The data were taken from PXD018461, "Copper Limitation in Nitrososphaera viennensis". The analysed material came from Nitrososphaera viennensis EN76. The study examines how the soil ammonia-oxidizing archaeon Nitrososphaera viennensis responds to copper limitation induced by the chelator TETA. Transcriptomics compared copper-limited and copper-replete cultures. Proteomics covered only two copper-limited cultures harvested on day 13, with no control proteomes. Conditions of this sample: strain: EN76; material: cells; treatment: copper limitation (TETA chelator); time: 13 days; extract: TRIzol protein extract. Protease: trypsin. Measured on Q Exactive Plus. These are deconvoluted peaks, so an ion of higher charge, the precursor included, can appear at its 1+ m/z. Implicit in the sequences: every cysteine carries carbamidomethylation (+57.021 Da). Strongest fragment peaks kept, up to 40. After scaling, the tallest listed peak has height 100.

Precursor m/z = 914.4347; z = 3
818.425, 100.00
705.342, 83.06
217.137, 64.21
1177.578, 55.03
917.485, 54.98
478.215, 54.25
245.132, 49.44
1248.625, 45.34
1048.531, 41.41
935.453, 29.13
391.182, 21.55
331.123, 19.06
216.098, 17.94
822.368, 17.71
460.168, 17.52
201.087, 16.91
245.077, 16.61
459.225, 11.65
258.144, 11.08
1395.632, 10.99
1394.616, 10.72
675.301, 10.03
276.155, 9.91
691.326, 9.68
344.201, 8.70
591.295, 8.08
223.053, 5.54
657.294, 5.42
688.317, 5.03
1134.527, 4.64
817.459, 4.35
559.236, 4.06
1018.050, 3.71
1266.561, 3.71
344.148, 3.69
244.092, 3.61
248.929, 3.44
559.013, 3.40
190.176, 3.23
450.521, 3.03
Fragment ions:
y7 818.425
y6 705.342
a2 217.137
y10 1177.578
y8 917.485
y4 478.215
b2 245.132
y11 1248.625
y9 1048.531
b8 935.453
y3 391.182
SQD internal 331.123
SQ internal 216.098
b7 822.368
SQDE internal 460.168
AE internal 201.087
DE internal 245.077
b4 459.225
y2-H2O 258.144
b12 1394.616
b6 675.301
y2 276.155
b3 344.201
y5 591.295
b6-H2O 657.294
y6-NH3 688.317
DEV internal 344.148
QD internal 244.092
Match: MIVDSEFLSQDEVAEMVLNLSDEK
Estimated confidence: 99%
Close rivals: none found
Elemental formula: C117H189N27O44S2 | Explained intensity: 93% | Backbone bonds with an ion: 17 of 23 | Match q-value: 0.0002 | From protein: Glucose/ribitol dehydrogenase family protein (sdr-1, A0A060HH82) | Protein's organism: Nitrososphaera viennensis | Precursor neutral mass: 2740.282 Da